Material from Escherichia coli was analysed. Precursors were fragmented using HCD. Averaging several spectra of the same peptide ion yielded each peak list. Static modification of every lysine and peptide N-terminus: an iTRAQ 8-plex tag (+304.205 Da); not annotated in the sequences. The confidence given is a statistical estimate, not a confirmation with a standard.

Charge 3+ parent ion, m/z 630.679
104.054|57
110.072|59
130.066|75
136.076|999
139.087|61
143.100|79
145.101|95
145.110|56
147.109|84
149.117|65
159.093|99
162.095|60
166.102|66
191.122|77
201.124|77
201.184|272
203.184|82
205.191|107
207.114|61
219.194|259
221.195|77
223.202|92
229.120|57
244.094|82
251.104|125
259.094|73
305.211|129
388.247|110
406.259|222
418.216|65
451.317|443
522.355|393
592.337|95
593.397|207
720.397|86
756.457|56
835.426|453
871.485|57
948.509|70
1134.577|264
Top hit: TWQDLADYAAK
Assignment confidence: confident
Alternative assignments: n/a
Explained intensity: 64%; Protein: sn-glycerol-3-phosphate-binding periplasmic protein UgpB (ugpB, P0AG80); Location: 168-178; Order taken from the database: none
Ions assigned: {"136.076": "imm Y", "835.426": "b4", "451.317": "y1", "522.355": "y2", "1134.577": "b7", "406.259": "b1", "593.397": "y3", "305.211": "cleaved tag", "159.093": "imm W", "592.337": "b2", "720.397": "b3", "244.094": "internal QD", "201.124": "internal DL-CO", "948.509": "b5", "229.120": "internal DL", "871.485": "y5", "756.457": "y4"}